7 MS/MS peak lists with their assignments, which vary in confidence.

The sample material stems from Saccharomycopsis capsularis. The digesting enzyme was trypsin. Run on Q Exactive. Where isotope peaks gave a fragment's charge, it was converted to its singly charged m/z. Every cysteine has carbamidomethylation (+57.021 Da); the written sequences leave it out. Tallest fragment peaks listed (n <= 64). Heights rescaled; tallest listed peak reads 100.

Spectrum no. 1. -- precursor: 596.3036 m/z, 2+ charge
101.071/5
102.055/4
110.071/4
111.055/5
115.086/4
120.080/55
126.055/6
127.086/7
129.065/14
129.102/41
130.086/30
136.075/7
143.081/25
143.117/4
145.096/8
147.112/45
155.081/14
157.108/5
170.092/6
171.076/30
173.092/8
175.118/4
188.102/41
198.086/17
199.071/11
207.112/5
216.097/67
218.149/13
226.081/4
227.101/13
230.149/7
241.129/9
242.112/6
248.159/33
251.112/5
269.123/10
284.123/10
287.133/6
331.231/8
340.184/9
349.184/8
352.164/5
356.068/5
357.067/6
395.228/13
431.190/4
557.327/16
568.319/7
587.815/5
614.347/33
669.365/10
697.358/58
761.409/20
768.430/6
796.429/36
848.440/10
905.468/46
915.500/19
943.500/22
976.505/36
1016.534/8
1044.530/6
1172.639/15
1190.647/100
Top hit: NTAGSFGPELAK
Confidence: 99%
Error: -0.4 ppm; Cleavage: one end was not made by the enzyme; Order not shown by the fragments: N1-T2, P8-E9
Assigned peaks: int(AG-CO) = 101.071 | immonium E = 102.055 | immonium F = 120.080 | int(GP-CO) = 127.086 | int(AG) = 129.065 | y1-H2O+ = 129.102 | y1-NH3+ = 130.086 | int(TA-CO) = 145.096 | y1+ = 147.112 | int(GP) = 155.081 | int(TA) = 173.092 | a2+ = 188.102 | b2-H2O+ = 198.086 | b2-NH3+ = 199.071 | b2+ = 216.097 | y2+ = 218.149 | int(PE) = 227.101 | b3-H2O+ = 269.123 | int(GPE) = 284.123 | b3+ = 287.133 | y3+ = 331.231 | int(PEL) = 340.184 | b5+ = 431.190 | y5+ = 557.327 | y6+ = 614.347 | y7+ = 761.409 | y8+ = 848.440 | y9+ = 905.468 | y10+ = 976.505

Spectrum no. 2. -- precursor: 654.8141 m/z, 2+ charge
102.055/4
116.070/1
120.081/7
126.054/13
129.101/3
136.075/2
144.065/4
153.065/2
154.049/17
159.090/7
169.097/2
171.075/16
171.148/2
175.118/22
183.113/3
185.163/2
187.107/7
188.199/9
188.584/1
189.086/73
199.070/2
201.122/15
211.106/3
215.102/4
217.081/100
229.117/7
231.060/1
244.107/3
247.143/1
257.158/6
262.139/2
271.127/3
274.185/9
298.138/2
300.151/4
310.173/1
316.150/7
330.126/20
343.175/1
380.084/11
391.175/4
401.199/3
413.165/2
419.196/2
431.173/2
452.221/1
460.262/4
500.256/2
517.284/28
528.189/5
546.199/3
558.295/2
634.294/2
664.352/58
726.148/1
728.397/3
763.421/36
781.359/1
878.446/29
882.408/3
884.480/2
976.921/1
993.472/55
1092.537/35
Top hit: unidentified

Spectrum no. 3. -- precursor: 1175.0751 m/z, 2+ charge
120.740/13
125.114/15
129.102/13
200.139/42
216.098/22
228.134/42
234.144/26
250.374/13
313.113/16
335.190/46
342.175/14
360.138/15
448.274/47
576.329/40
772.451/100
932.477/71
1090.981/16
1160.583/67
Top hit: NINSEM(ox)SGNIIDLCPVGALTSK
Confidence: 90%
Error: +0.2 ppm; Order not shown by the fragments: N1-I2, S4-I11, D12-L13, P15-V16, G17-A18, S21-K22
Assigned peaks: y1-H2O+ = 129.102 | a2+ = 200.139 | b2+ = 228.134 | y2+ = 234.144 | y3+ = 335.190 | b3+ = 342.175 | y4+ = 448.274 | y6+ = 576.329 | y8+ = 772.451 | y9+ = 932.477 | y11+ = 1160.583

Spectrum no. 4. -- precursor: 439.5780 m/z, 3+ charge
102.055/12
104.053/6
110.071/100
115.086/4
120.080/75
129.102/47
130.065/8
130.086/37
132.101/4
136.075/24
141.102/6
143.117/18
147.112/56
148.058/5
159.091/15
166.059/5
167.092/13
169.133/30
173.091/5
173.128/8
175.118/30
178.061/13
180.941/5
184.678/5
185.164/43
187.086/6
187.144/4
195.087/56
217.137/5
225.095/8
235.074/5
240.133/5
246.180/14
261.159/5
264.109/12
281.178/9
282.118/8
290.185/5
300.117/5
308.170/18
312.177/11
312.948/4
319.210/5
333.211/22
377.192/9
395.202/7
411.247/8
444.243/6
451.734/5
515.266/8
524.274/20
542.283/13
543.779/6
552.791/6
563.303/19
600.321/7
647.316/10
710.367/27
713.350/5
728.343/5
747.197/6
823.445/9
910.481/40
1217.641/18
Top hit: VLGHSIFTESVK
Confidence: 99%
Error: -1.1 ppm; Cleavage: one end was not made by the enzyme; Order not shown by the fragments: T8-E9
Assigned peaks: immonium E = 102.055 | immonium H = 110.071 | immonium F = 120.080 | y1-H2O+ = 129.102 | y1-NH3+ = 130.086 | y1+ = 147.112 | int(GH-CO) = 167.092 | a2+ = 185.164 | int(GH) = 195.087 | int(HS) = 225.095 | y2+ = 246.180 | int(IF) = 261.159 | int(GHS-H2O) = 264.109 | int(GHS) = 282.118 | int(LGH) = 308.170 | y3+ = 333.211 | int(LGHS) = 395.202 | y4-H2O+ = 444.243 | y9-H2O++ = 515.266 | y9++ = 524.274 | y10-H2O++ = 543.779 | y10++ = 552.791 | y5+ = 563.303 | y11-H2O++ = 600.321 | y6+ = 710.367 | y7+ = 823.445 | y8+ = 910.481 | y11+ = 1217.641

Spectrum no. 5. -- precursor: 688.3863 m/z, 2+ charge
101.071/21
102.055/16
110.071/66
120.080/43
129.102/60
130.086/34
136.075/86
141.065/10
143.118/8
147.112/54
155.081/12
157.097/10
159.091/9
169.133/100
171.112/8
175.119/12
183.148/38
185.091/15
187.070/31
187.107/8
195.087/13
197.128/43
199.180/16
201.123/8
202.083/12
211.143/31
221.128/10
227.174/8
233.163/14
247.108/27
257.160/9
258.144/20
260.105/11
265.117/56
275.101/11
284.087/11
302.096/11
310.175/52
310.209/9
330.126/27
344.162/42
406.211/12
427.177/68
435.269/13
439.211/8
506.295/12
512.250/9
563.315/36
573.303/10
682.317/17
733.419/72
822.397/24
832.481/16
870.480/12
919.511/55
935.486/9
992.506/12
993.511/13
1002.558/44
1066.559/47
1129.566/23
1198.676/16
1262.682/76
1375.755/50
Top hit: IPVM(ox)SVGLGP(ox)VFK
Confidence: 35%
Close rivals: anything else (prob. 65%)
Assigned peaks: immonium F = 120.080 | y1-H2O+ = 129.102 | y1-NH3+ = 130.086 | y1+ = 147.112 | a2+ = 183.148 | b2+ = 211.143 | b3+ = 310.209 | int(PVM(ox)) = 344.162 | y4+ = 506.295 | y5+ = 563.315 | y7+ = 733.419 | y8+ = 832.481 | b9+ = 870.480 | y9+ = 919.511 | y10-CH4SO+ = 1002.558 | y10+ = 1066.559 | y12-CH4SO+ = 1198.676 | y12+ = 1262.682 | p+ = 1375.755

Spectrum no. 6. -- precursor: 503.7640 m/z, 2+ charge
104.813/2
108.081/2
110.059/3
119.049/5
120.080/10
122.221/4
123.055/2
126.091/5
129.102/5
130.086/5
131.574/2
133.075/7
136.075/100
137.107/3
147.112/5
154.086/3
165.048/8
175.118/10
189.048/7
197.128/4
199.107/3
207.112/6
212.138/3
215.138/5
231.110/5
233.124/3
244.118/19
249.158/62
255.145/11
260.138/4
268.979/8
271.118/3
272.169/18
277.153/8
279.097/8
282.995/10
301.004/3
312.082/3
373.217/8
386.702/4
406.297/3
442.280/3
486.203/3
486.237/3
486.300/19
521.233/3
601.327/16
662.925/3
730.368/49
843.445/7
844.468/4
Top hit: no reliable match

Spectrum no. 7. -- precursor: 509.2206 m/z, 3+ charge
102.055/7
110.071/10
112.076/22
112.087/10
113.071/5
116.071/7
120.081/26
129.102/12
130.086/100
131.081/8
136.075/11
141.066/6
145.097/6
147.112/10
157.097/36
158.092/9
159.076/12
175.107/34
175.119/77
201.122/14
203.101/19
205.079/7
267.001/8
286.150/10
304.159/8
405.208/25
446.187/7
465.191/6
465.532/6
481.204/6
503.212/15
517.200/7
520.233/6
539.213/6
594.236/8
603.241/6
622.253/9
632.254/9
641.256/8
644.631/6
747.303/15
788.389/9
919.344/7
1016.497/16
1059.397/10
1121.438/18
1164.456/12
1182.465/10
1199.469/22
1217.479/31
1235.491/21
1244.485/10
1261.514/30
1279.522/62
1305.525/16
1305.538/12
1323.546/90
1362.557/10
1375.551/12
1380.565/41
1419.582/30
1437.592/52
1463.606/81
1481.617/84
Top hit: TTPSFVSFTDTER + a calcium ion in place of two protons (+37.947 Da) (site open)
Confidence: 30%
Close rivals: anything else (prob. 70%)
Assigned peaks: immonium E = 102.055 | immonium R-NH3 = 112.087 | immonium F = 120.081 | y1-NH3+ = 158.092 | a2+ = 175.107 | y1+ = 175.119 | b2+ = 203.101 | y2-H2O+ = 286.150 | y2+ = 304.159 | y3+ = 405.208 | p-H2O+++ = 503.212 | b10+ = 1121.438 | y11-H2O+ = 1305.538 | y11+ = 1323.546